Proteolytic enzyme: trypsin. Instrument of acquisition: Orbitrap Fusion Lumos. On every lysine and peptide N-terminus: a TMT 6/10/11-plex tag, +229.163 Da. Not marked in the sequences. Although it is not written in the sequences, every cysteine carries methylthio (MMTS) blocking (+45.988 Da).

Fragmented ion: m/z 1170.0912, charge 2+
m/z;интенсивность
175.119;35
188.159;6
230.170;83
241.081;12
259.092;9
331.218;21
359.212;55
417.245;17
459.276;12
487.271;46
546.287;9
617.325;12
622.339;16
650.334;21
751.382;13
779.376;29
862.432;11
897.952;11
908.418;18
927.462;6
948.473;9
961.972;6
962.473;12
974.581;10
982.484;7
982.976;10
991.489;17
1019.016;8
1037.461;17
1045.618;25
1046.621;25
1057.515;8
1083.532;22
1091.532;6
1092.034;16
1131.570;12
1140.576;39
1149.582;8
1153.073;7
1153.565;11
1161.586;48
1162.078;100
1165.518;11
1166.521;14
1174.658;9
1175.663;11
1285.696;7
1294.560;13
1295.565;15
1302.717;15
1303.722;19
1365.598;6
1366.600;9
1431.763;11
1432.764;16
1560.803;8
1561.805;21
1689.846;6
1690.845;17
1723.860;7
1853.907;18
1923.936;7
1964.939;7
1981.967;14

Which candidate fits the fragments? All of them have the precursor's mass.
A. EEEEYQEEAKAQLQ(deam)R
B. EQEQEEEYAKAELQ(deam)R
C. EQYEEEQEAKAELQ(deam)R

Choice C, EQYEEEQEAKAELQ(deam)R.

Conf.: 98%
Annotated peaks: 1162.08 = parent-NH3 2+ M+1; 230.17 = tag ion; 359.21 = b1; 1161.59 = parent-NH3 2+; 487.27 = b2; 175.12 = y1; 779.38 = b4; 1046.62 = y7 M+1; 1045.62 = y7; 331.22 = a1; 650.33 = b3; 1303.72 = y9 M+1; 908.42 = b5; 417.25 = y3; 1037.46 = b6; 1432.76 = y10 M+1; 622.34 = a3; 1302.72 = y9; 1295.57 = b8 M+1; 1166.52 = b7 M+1; 751.38 = a4; 1294.56 = b8; 962.47 = b12 2+ M+1; 459.28 = a2; 617.33 = y5; 241.08 = internal-EE-H2O; 1175.66 = y8 M+1; 1165.52 = b7; 1431.76 = y10; 974.58 = y6; 546.29 = y4; 1366.60 = b9 M+1; 1174.66 = y8; 259.09 = internal-EE; 1560.80 = y11; 1285.70 = y9-NH3; 961.97 = b12 2+; 1689.85 = y12; 1365.60 = b9